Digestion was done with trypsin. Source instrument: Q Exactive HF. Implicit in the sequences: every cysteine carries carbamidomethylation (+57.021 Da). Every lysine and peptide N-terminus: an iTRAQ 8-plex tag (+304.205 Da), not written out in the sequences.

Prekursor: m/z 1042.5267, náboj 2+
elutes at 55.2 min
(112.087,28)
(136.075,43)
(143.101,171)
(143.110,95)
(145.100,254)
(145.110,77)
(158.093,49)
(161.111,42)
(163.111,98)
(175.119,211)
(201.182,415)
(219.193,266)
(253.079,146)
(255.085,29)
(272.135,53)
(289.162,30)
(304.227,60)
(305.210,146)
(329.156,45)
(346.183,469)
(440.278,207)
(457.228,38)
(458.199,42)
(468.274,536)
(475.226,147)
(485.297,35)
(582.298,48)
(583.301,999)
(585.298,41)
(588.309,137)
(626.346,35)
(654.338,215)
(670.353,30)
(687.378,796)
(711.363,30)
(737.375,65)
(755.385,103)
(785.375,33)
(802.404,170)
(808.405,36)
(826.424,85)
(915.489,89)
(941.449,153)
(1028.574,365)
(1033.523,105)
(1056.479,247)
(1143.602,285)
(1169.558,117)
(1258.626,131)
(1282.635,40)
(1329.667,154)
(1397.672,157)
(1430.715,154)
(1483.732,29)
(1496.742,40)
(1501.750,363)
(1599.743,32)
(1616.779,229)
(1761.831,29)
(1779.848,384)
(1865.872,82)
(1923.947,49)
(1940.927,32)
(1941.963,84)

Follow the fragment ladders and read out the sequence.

Precursor (2+) at m/z 1042.5267: neutral mass 2083.039 Da.

y ions: C-terminus first, starting mass water plus a proton (19.018):
y1 175.119: +156.101 = R
y2 289.162: +114.043 = N
y3 346.183: +57.021 = G
y4 475.226: +129.043 = E
y5 588.309: +113.083 = L/I
y6 687.378: +99.069 = V
y7 802.404: +115.026 = D
y8 915.489: +113.085 = L/I
y9 1028.574: +113.085 = L/I
y10 1143.602: +115.028 = D
y11 1258.626: +115.024 = D
y12 1329.667: +71.041 = A
y13 1430.715: +101.048 = T
y14 1501.750: +71.035 = A
y15 1616.779: +115.029 = D
Between the last y ion and the whole peptide (MH+): 467.27 = Y with the terminal +304.21

Here is the b series, read from the N-terminus and starting from a proton (1.007):
b1 468.274: +467.267 = Y with the terminal +304.21
b2 583.301: +115.027 = D
b3 654.338: +71.037 = A
b4 755.385: +101.047 = T
b5 826.424: +71.039 = A
b6 941.449: +115.025 = D
b7 1056.479: +115.030 = D
b8 1169.558: +113.079 = L/I
b9 1282.635: +113.077 = L/I
b10 1397.672: +115.037 = D
b11 1496.742: +99.070 = V

The spectrum matches YDATADDLIDVIEGNR, whose calculated mass is 2083.038 Da. The masses do not tell L from I, so that choice is not read from the ladders.

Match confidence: 0.99
Peak annotations: 112.087 imm(R-NH3), 136.075 imm(Y), 158.093 y1-NH3, 175.119 y1, 272.135 y2-NH3, 289.162 y2, 305.210 tag ion, 329.156 y3-NH3, 346.183 y3, 440.278 a1, 457.228 int DDLI, 458.199 y4-NH3, 468.274 b1, 475.226 y4, 583.301 b2, 588.309 y5, 626.346 a3, 654.338 b3, 670.353 y6-NH3, 687.378 y6, 737.375 b4-H2O, 755.385 b4, 785.375 y7-NH3, 802.404 y7, 826.424 b5, 915.489 y8, 941.449 b6, 1028.574 y9, 1033.523 p-H2O^2+, 1056.479 b7, 1143.602 y10, 1169.558 b8, 1258.626 y11, 1282.635 b9, 1329.667 y12, 1397.672 b10, 1430.715 y13, 1483.732 y14-H2O, 1496.742 b11, 1501.750 y14, 1599.743 y15-NH3, 1616.779 y15